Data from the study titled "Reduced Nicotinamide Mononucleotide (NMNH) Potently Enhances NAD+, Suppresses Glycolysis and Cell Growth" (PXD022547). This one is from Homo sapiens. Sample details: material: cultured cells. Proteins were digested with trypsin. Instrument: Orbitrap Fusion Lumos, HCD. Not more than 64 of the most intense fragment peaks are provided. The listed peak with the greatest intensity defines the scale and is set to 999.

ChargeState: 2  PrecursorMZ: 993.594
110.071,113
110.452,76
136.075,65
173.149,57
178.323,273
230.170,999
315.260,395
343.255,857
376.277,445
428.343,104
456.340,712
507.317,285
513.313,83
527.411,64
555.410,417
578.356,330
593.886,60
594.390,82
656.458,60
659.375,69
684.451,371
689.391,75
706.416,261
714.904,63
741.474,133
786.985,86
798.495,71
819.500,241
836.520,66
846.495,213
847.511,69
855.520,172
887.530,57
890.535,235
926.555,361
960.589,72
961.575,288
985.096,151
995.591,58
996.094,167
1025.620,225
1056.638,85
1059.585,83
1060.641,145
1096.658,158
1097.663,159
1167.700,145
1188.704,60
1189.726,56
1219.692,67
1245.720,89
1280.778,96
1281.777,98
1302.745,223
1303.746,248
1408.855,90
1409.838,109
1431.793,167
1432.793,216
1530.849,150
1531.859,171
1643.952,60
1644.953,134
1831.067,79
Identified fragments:
376.277  y1 +K[TMT6plex]
507.317  y2 +M
578.356  y3 +A
706.416  y4 +Q
819.500  y5 +L
890.535  y6 +A
961.575  y7 +A
1060.641  y8 +V
1188.704  y10 +GA
1245.720  y11 +G
1302.745  y12 +G
1431.793  y13 +E
1530.849  y14 +V
1643.952  y15 +I
343.255  b1 +[TMT6plex]-I
456.340  b2 +I
555.410  b3 +V
684.451  b4 +E
741.474  b5 +G
798.495  b6 +G
855.520  b7 +G
926.555  b8 +A
1025.620  b9 +V
1096.658  b10 +A
1167.700  b11 +A
1280.778  b12 +L
1408.855  b13 +Q
689.391  y4-NH3
315.260  a1
428.343  a2
527.411  a3
656.458  a4
985.096  precursor-NH3 2+
230.170  intact tag
1097.663  b10 isotope
1281.777  b12 isotope
1303.746  y12 isotope
1432.793  y13 isotope
1531.859  y14 isotope
Best candidate: [TMT6plex]-IIVEGGGAVAALQAMK[TMT6plex], probability 99%
Modified residues: a TMT 6/10/11-plex tag on the N-terminus and a TMT 6/10/11-plex tag on K16 | Matched intensity: 80% | Bonds covered: 15 of 15 | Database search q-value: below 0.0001 | Source protein: Armadillo repeat-containing protein 6 (ARMC6, Q6NXE6) | Protein positions: 407-422 | Protein's organism: Homo sapiens | Neutral mass: 1985.173 Da | Stretches of unproven order: none